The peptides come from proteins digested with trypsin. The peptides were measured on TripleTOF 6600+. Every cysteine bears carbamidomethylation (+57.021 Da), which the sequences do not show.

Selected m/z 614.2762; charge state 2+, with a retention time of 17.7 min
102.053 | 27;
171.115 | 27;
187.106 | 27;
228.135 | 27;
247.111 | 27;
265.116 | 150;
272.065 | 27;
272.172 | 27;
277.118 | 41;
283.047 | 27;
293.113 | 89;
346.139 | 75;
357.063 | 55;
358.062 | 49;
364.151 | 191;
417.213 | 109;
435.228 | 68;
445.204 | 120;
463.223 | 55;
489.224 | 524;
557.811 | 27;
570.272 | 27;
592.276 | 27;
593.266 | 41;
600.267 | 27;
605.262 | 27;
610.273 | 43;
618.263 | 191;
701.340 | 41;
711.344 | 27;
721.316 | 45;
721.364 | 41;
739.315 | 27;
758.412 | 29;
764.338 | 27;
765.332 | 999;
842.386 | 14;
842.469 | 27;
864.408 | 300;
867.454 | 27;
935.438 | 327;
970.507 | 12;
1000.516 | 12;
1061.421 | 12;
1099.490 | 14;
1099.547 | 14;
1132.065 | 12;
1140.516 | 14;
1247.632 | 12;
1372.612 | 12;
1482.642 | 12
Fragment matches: 102.053 (a1+) | 265.116 (a2+) | 277.118 (FE internal) | 293.113 (b2+) | 346.139 (b3-H2O+) | 364.151 (b3+) | 445.204 (b4-H2O+) | 463.223 (b4+) | 489.224 (y4+) | 592.276 (b5-H2O+) | 600.267 (y5-H2O+) | 605.262 (p-H2O++) | 618.263 (y5+) | 721.316 (b6-H2O+) | 765.332 (y6+) | 864.408 (y7+) | 935.438 (y8+)
Candidate: EYAVFEPGCR
Probability correct: 0.99
Mods: only the fixed ones; Molecular formula: C54H78N14O17S; Calculated monoisotopic mass: 1226.5390 Da; Precursor mass error: -0.9 ppm; Bond coverage: 5 of 9; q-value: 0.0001; Measured neutral mass: 1226.538 Da